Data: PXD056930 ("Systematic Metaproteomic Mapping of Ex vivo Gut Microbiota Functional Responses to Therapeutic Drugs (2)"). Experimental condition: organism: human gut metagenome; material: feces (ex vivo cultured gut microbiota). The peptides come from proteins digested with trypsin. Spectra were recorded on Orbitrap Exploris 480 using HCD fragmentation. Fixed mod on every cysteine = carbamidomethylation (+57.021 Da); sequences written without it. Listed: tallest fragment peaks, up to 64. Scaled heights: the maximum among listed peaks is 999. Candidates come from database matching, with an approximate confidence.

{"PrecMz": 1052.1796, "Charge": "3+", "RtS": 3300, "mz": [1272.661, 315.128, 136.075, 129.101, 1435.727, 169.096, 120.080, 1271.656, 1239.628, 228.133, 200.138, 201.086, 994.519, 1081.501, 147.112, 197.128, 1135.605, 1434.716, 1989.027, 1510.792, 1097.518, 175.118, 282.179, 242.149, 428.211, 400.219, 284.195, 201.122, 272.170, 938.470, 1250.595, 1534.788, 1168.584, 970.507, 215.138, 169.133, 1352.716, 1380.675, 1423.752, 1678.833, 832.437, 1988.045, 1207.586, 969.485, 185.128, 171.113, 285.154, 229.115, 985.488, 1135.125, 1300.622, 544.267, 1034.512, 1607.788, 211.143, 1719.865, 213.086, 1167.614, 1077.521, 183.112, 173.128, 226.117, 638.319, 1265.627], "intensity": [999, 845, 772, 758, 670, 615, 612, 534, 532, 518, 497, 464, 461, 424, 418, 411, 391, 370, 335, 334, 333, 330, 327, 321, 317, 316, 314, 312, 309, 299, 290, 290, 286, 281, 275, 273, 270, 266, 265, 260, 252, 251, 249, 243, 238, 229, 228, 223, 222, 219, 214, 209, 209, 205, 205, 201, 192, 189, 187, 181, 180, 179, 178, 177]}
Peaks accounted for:
| m/z | ion |
|---|---|
| 147.112 | y1 |
| 832.437 | y8 |
| 969.485 | y9 |
| 1168.584 | y11 |
| 1239.628 | y12 |
| 1352.716 | y13 |
| 1423.752 | y14 |
| 1510.792 | y15 |
| 1250.595 | y24++ |
| 985.488 | y28+++ |
| 201.086 | b2 |
| 315.128 | b3 |
| 428.211 | b4 |
| 129.101 | y1-H2O |
| 638.319 | b6-NH3 |
| 400.219 | a4 |
Best candidate: AENIQVSMEDVDAELSAIAAQHGATLDEVK, probable
Monoisotopic mass: 3153.5136 Da; Bond coverage: 12 of 29; Residues the ladder does not order: A1-E2, Q5-V6, S7-L15, A20-Q21, G23-V29